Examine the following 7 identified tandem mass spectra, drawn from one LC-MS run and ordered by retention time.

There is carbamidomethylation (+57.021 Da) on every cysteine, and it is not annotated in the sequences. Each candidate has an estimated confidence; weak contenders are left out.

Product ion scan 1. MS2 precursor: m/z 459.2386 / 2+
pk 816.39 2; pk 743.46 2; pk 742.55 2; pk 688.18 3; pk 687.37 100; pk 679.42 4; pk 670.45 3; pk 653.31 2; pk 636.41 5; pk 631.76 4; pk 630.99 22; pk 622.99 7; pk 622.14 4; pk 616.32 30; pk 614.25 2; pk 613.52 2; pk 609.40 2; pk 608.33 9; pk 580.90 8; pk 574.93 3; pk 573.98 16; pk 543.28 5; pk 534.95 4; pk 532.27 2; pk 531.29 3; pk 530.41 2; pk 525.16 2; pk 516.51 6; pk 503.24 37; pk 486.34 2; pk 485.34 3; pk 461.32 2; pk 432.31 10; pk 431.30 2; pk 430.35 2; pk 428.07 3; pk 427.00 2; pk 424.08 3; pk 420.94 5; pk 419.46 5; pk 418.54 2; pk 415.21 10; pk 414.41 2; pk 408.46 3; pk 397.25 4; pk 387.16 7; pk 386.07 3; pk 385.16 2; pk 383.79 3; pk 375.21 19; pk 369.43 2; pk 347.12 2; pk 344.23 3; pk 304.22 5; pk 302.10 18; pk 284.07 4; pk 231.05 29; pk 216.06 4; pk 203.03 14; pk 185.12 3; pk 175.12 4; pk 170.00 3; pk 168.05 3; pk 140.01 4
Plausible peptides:
- TEAIAQER 0.99
Elemental formula: C37H64N12O15 | Monoisotopic mass: 916.4614 Da | Cleavages seen: 7 of 7 | Order not fixed by the main ion series: none
Labelled peaks: y6 at 687.37; y4 at 503.24; y5 at 616.32; b2 at 231.05; b3 at 302.10; a2 at 203.03; y3 at 432.31; b4 at 415.21; y2 at 304.22; b4-H2O at 397.25; y1 at 175.12; b3-H2O at 284.07; y6 iso1 at 688.18; y7 at 816.39; b6 at 614.25

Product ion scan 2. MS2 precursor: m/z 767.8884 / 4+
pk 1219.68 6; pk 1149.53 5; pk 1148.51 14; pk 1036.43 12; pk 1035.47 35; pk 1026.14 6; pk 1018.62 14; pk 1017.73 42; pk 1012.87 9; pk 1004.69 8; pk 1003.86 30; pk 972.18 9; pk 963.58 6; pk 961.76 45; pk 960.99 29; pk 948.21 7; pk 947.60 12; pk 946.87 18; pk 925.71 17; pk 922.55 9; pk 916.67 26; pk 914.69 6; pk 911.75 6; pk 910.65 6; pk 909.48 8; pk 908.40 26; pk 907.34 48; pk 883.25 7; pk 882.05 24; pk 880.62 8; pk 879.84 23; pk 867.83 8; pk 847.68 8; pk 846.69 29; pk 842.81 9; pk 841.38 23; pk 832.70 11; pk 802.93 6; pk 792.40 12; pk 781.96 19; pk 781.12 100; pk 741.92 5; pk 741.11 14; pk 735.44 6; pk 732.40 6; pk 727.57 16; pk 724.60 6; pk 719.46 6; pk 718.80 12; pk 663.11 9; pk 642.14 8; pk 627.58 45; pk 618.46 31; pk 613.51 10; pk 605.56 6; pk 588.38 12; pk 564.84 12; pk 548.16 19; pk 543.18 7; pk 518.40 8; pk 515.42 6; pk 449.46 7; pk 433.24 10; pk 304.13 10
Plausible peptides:
- RAVSEVVRPASTPPIMASAIKDEDDEER 0.99
Elemental formula: C128H214N38O47S | Monoisotopic mass: 3067.5244 Da | Cleavages seen: 15 of 27 | Order not fixed by the main ion series: R1-E5, V6-R8, P9-T12, P13-I15, E27-R28
Labelled peaks: b15 2+ at 781.12; y7 at 907.34; b12 2+ at 627.58; b20 2+ at 1017.73; y8 at 1035.47; b19 2+ at 960.99; b16 2+ at 846.69; b18-H2O 2+ or b26-H2O 3+ at 916.67; b17 2+ at 882.05; b24 3+ at 841.38; y4 at 548.16; b18 2+ at 925.71; y9 at 1148.51; y6 at 792.40; b16 3+ at 564.84; y8 iso1 at 1036.43; y2 at 304.13; y3 at 433.24; y23 3+ at 842.81; y5 at 663.11; y8 2+ at 518.40; b8 2+ at 449.46; b5 at 543.18; y10 at 1219.68; y9 iso1 at 1149.53

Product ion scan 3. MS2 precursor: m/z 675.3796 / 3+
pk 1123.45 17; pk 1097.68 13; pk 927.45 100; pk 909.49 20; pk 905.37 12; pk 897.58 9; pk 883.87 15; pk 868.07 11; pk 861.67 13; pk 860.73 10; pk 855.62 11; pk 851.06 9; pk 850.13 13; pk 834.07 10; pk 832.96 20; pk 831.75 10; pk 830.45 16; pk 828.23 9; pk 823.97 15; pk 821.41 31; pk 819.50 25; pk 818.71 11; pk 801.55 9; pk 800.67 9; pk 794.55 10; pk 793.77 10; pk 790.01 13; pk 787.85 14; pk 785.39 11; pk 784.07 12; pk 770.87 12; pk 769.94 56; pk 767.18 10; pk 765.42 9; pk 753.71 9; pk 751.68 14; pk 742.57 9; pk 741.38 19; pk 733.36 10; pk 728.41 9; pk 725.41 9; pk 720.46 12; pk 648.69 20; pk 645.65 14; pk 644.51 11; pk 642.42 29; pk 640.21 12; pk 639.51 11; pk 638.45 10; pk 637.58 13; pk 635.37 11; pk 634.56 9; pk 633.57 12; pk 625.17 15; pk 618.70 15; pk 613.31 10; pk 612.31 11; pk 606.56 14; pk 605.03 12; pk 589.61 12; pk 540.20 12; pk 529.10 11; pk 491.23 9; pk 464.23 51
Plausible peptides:
- AVSEVVRPASTPPIMASAIK 0.90
Elemental formula: C89H154N24O27S | Monoisotopic mass: 2023.1136 Da | Cleavages seen: 8 of 19 | Order not fixed by the main ion series: A1-E4, P8-A9, S10-T11, I14-K20
Labelled peaks: y9 or y18 2+ at 927.45; y15 2+ at 769.94; y9 2+ at 464.23; b8-NH3 at 821.41; y13 2+ at 642.42; y16 2+ at 819.50; b9 at 909.49; b7 at 741.38; y8 at 830.45; y14 2+ at 720.46; y7 at 733.36; b7 iso1 at 742.57

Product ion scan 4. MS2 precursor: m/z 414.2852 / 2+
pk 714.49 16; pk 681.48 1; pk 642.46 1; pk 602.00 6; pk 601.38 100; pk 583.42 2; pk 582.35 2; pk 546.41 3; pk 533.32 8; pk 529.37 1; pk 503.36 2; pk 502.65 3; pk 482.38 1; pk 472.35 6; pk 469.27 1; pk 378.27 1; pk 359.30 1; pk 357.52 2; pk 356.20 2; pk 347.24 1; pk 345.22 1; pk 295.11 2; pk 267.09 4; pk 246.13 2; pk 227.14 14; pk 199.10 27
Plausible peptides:
- LIELLVK 0.99
Elemental formula: C40H74N8O10 | Monoisotopic mass: 826.5528 Da | Cleavages seen: 6 of 6 | Order not fixed by the main ion series: none
Labelled peaks: y5 at 601.38; a2 at 199.10; y6 at 714.49; b2 at 227.14; y4 at 472.35; y5-H2O at 583.42; y2 at 246.13; b5 at 582.35; b4 at 469.27; b6 at 681.48

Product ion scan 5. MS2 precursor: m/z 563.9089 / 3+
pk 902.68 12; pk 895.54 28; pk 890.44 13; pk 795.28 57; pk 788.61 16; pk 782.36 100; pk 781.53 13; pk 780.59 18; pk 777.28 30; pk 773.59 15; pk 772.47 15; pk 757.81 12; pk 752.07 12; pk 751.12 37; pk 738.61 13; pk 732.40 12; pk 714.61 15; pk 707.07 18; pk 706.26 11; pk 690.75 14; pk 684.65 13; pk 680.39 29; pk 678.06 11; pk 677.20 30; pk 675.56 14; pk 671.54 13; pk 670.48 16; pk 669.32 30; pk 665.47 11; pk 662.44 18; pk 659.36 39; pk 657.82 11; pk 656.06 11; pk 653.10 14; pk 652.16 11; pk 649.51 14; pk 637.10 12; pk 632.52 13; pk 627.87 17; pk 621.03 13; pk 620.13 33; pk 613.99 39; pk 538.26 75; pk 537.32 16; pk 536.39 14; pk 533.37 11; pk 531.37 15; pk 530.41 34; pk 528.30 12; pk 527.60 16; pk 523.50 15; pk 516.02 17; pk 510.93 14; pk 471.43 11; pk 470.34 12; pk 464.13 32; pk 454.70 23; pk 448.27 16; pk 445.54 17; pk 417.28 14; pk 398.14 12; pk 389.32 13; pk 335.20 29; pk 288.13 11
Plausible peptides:
- YQDDFLLDESECR 0.99
Elemental formula: C71H104N18O28S | Monoisotopic mass: 1688.6988 Da | Cleavages seen: 6 of 12 | Order not fixed by the main ion series: Y1-F5, E9-S10, C12-R13
Labelled peaks: b6 at 782.36; y6 at 795.28; b10 2+ at 613.99; y3 at 464.13; b5 at 669.32; y2 at 335.20; y5 at 680.39; b7 at 895.54; y7 2+ at 454.70; b7 2+ at 448.27; b5 iso1 at 670.48; y6 2+ at 398.14

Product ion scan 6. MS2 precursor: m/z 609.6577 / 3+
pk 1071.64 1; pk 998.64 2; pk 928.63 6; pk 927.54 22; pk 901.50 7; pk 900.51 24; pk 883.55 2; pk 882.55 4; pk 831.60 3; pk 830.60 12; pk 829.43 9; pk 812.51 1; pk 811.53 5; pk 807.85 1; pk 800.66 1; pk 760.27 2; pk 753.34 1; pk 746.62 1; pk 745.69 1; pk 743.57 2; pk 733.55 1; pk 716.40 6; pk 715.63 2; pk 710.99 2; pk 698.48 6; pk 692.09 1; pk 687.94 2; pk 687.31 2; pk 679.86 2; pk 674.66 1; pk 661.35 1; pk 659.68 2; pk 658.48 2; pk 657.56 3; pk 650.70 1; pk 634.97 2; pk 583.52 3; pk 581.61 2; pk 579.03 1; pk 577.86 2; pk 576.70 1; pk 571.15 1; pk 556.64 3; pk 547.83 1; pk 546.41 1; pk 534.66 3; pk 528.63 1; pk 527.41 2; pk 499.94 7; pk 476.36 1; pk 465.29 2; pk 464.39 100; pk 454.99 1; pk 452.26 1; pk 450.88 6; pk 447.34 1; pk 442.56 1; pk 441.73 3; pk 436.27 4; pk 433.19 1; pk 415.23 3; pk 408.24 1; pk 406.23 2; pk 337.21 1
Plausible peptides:
- GENGPGGFIVLKSANNPR 0.90
Elemental formula: C79H127N25O25 | Monoisotopic mass: 1825.9435 Da | Cleavages seen: 3 of 17 | Order not fixed by the main ion series: G1-F8, L11-R18
Labelled peaks: b10 2+ at 464.39; a10 at 900.51; b9 at 829.43; y9 2+ at 499.94; b8 at 716.40; b8-H2O at 698.48; b9-H2O at 811.53; y8-NH3 at 882.55; y10 2+ at 556.64; b9 2+ at 415.23; y8-NH3 iso1 at 883.55; b9-H2O iso1 at 812.51

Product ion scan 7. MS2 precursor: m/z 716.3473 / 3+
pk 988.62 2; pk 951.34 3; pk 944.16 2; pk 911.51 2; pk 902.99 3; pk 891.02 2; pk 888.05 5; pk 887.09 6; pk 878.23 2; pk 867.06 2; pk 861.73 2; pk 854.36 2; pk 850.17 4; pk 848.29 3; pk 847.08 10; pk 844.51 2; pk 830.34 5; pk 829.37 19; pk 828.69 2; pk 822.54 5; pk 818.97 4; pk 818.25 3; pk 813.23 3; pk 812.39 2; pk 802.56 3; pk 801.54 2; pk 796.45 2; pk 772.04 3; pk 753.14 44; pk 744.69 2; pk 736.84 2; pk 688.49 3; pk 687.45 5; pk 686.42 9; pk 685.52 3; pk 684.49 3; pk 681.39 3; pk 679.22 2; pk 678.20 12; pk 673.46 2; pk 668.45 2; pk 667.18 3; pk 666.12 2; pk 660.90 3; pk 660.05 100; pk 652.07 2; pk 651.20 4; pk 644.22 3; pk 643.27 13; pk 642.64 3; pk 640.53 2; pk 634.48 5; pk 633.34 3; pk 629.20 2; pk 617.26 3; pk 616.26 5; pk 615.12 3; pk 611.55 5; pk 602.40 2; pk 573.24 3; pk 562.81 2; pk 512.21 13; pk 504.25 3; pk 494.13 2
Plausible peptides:
- (-17.03)-QVDEGMWPPPNNLLNQSPK 0.99
Elemental formula: C95H143N25O30S | Monoisotopic mass: 2146.0153 Da | Cleavages seen: 5 of 18 | Order not fixed by the main ion series: Q1-E4, G5-M6, P8-L13, N15-K19
Labelled peaks: y12 2+ at 660.05; y13 2+ at 753.14; b7 at 829.37; b5 or b9 2+ at 512.21; b6 at 643.27; y15 2+ at 847.08; y6 at 686.42; y6 iso1 at 687.45; b7 iso1 at 830.34; y5 at 573.24; b6 iso1 at 644.22

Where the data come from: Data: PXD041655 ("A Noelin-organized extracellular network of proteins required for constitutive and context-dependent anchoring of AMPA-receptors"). Organisms in this study: Mus musculus and Rattus norvegicus. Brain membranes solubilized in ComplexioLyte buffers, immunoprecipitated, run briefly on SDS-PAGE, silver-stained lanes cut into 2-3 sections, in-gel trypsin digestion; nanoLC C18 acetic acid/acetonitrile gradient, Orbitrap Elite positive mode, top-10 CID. Experimental condition: method: Orbitrap Elite, nanoLC-MS/MS, CID top-10, positive; genotype: Noelin-1 knockout; treatment: affinity purification with anti-Noelin-1 antibody (commercial). Enzyme used for proteolysis: trypsin. Fragmented by CID. Fragment m/z values are accurate only to about 0.5.